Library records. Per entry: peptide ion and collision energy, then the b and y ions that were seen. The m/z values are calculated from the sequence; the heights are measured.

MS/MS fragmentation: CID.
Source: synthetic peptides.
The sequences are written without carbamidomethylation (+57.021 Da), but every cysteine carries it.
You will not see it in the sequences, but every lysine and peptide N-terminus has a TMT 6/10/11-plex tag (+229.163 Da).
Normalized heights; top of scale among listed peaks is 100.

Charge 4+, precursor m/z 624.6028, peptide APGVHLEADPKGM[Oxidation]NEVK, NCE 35
301.207	2.0 (b1)
346.208	25.0 (b5++)
376.276	4.0 (y1)
402.750	10.0 (b6++)
455.282	2.0 (b3)
459.604	2.0 (y8+++)
467.271	20.0 (b7++)
475.344	4.0 (y2)
502.790	7.0 (b8++)
525.308	2.0 (b11+++)
544.315	2.0 (b12+++)
554.350	18.0 (b4)
560.303	31.0 (b9++)
593.327	4.0 (b13+++)
602.334	8.0 (y12+++)
604.387	9.0 (y3)
608.830	100.0 (b10++)
631.342	1.0 (b14+++)
648.020	7.0 (y13+++)
674.356	2.0 (b15+++)
688.902	35.0 (y8++)
691.409	5.0 (b5)
707.379	3.0 (b16+++)
718.430	2.0 (y4)
746.416	8.0 (y9++)
781.934	8.0 (y10++)
846.456	9.0 (y11++)
902.998	13.0 (y12++)
1119.600	1.0 (b9)

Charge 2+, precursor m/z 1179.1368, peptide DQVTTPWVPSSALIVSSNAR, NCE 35
345.197	6.0 (b1)
473.256	17.0 (b2)
534.263	4.0 (y5)
572.324	17.0 (b3)
633.331	5.0 (y6)
673.372	18.0 (b4)
746.416	11.0 (y7)
774.419	44.0 (b5)
859.500	3.0 (y8)
930.537	3.0 (y9)
1017.569	3.0 (y10)
1057.552	22.0 (b7)
1104.601	3.0 (y11)
1156.620	45.0 (b8)
1201.654	100.0 (y12)
1300.722	14.0 (y13)
1486.801	4.0 (y14)
1498.774	1.0 (b12)
1583.854	94.0 (y15)
1611.858	2.0 (b13)
1684.902	13.0 (y16)
1724.942	3.0 (b14)
1785.949	16.0 (y17)
1824.010	2.0 (b15)
1885.018	4.0 (y18)

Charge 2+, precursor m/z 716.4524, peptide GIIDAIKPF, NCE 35
287.192	4.0 (b1)
400.276	9.0 (b2)
513.360	6.0 (b3)
585.387	100.0 (b7++)
620.397	6.0 (y3)
628.387	40.0 (b4)
633.913	2.0 (b8++)
699.424	9.0 (b5)
733.481	3.0 (y4)
804.518	27.0 (y5)
812.508	10.0 (b6)
919.545	7.0 (y6)
1032.629	8.0 (y7)
1169.766	2.0 (b7)

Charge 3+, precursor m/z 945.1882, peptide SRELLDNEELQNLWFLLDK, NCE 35
301.677	6.2 (b3++)
358.219	3.1 (b4++)
359.239	6.2 (y4++)
376.276	50.0 (y1)
414.761	6.2 (b5++)
432.773	9.4 (y5++)
472.274	21.9 (b6++)
473.303	25.0 (b2)
491.303	34.4 (y2)
602.346	9.4 (b3)
604.387	78.1 (y3)
639.376	6.2 (y8++)
703.406	6.2 (y9++)
714.880	25.0 (b10++)
715.430	18.8 (b4)
717.471	62.5 (y4)
778.910	25.0 (b11++)
824.469	12.5 (y11++)
828.514	18.8 (b5)
835.931	100.0 (b12++)
864.539	75.0 (y5)
888.990	28.1 (y12++)
892.473	96.9 (b13++)
985.513	78.1 (b14++)
1003.525	15.6 (y14++)
1050.619	87.5 (y6)
1057.584	9.4 (b7)
1059.047	100.0 (b15++)
1060.067	40.6 (y15++)
1115.589	71.9 (b16++)
1116.609	25.0 (y16++)
1163.703	18.8 (y7)
1172.131	53.1 (b17++)
1186.627	6.2 (b8)
1229.644	34.4 (b18++)
1259.181	6.2 (y18++)
1277.745	15.6 (y8)
1315.669	12.5 (b9)
1428.753	3.1 (b10)
1891.016	6.2 (y13)

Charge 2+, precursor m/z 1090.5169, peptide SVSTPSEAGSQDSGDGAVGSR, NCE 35
317.202	4.0 (b1)
319.172	1.0 (y3)
416.271	15.0 (b2)
418.241	2.0 (y4)
489.278	1.0 (y5)
503.303	17.0 (b3)
546.299	100.0 (y6)
568.252	1.0 (y12++)
604.350	31.0 (b4)
661.326	3.0 (y7)
718.348	4.0 (y8)
788.435	9.0 (b6)
788.845	2.0 (y17++)
805.380	88.0 (y9)
917.478	26.0 (b7)
920.407	7.0 (y10)
988.515	13.0 (b8)
1045.536	4.0 (b9)
1048.465	5.0 (y11)
1132.568	5.0 (b10)
1135.497	6.0 (y12)
1192.519	15.0 (y13)
1260.627	5.0 (b11)
1263.556	25.0 (y14)
1375.654	67.0 (b12)
1392.599	4.0 (y15)
1462.686	3.0 (b13)
1479.631	5.0 (y16)
1519.707	1.0 (b14)
1576.683	65.0 (y17)
1634.734	70.0 (b15)
1677.731	10.0 (y18)
1691.756	2.0 (b16)
1762.793	3.0 (b17)
1764.763	13.0 (y19)
1861.861	5.0 (b18)
1863.832	5.0 (y20)
1918.883	1.0 (b19)

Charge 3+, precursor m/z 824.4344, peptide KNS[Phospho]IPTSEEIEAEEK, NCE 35
294.218	8.0 (b1++)
351.239	14.0 (b2++)
376.276	41.0 (y1)
434.738	6.0 (b3++)
474.266	5.0 (y6++)
491.280	5.0 (b4++)
505.318	57.0 (y2)
538.787	2.0 (y7++)
539.807	2.0 (b5++)
587.428	12.0 (b1)
590.331	6.0 (b6++)
603.309	11.0 (y8++)
634.361	62.0 (y3)
646.825	4.0 (y9++)
697.348	5.0 (y10++)
698.368	28.0 (b8++)
701.471	11.0 (b2)
705.398	100.0 (y4)
745.875	33.0 (y11++)
762.889	53.0 (b9++)
802.417	66.0 (y12++)
834.441	80.0 (y5)
868.469	5.0 (b3)
883.953	92.0 (b11++)
885.916	15.0 (y13++)
919.471	45.0 (b12++)
947.525	40.0 (y6)
981.553	8.0 (b4)
983.992	13.0 (b13++)
1048.514	21.0 (b14++)
1076.567	19.0 (y7)
1078.606	10.0 (b5)
1179.654	1.0 (b6)
1205.610	11.0 (y8)
1292.642	6.0 (y9)
1393.690	4.0 (y10)
1395.729	2.0 (b8)
1490.742	50.0 (y11)
1603.826	9.0 (y12)

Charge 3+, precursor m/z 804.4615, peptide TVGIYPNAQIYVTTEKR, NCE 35
266.692	13.0 (y2++)
331.218	17.0 (b1)
430.286	14.0 (b2)
432.261	2.0 (y5++)
487.308	28.0 (b3)
532.377	13.0 (y2)
600.392	49.0 (b4)
619.869	7.0 (y8++)
661.419	6.0 (y3)
683.898	8.0 (y9++)
762.467	16.0 (y4)
763.455	100.0 (b5)
776.438	10.0 (y11++)
824.965	43.0 (y12++)
860.508	1.0 (b6)
863.515	27.0 (y5)
906.496	29.0 (y13++)
962.583	26.0 (y6)
974.551	10.0 (b7)
991.549	35.0 (y15++)
1041.083	54.0 (y16++)
1045.588	11.0 (b8)
1119.133	24.0 (b16++)
1125.646	39.0 (y7)
1173.646	12.0 (b9)
1238.731	13.0 (y8)
1286.731	7.0 (b10)
1366.789	5.0 (y9)
1437.826	3.0 (y10)
1449.794	7.0 (b11)
1548.862	2.0 (b12)
1551.869	1.0 (y11)
1648.922	11.0 (y12)
1649.910	7.0 (b13)
1811.985	2.0 (y13)
1880.000	6.0 (b15)

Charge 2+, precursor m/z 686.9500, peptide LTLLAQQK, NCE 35
343.254	45.0 (b1)
376.276	40.0 (y1)
444.302	43.0 (b2)
504.334	37.0 (y2)
557.386	72.0 (b3)
632.393	53.0 (y3)
670.470	95.0 (b4)
703.430	100.0 (y4)
741.507	56.0 (b5)
816.514	79.0 (y5)
869.566	36.0 (b6)
929.598	43.0 (y6)
997.624	21.0 (b7)
1030.646	79.0 (y7)

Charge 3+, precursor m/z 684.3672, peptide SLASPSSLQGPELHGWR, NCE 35
278.143	4.0 (y4++)
317.202	4.0 (b1)
334.685	6.0 (y5++)
361.198	5.0 (y2)
399.206	1.0 (y6++)
418.220	33.0 (y3)
430.286	8.0 (b2)
447.733	18.0 (y7++)
476.243	28.0 (y8++)
501.323	20.0 (b3)
540.273	5.0 (y9++)
555.279	39.0 (y4)
588.355	70.0 (b4)
596.815	13.0 (y10++)
640.331	13.0 (y11++)
668.363	40.0 (y5)
732.373	10.0 (y13++)
772.440	21.0 (b6)
775.889	3.0 (y14++)
797.405	9.0 (y6)
811.408	2.0 (y15++)
817.441	43.0 (b14++)
845.952	11.0 (b15++)
859.472	50.0 (b7)
867.950	3.0 (y16++)
894.458	56.0 (y7)
938.991	14.0 (b16++)
951.480	100.0 (y8)
972.556	26.0 (b8)
1079.538	25.0 (y9)
1100.615	28.0 (b9)
1157.636	16.0 (b10)
1192.622	3.0 (y10)
1279.654	1.0 (y11)
1383.732	2.0 (b12)
1496.816	3.0 (b13)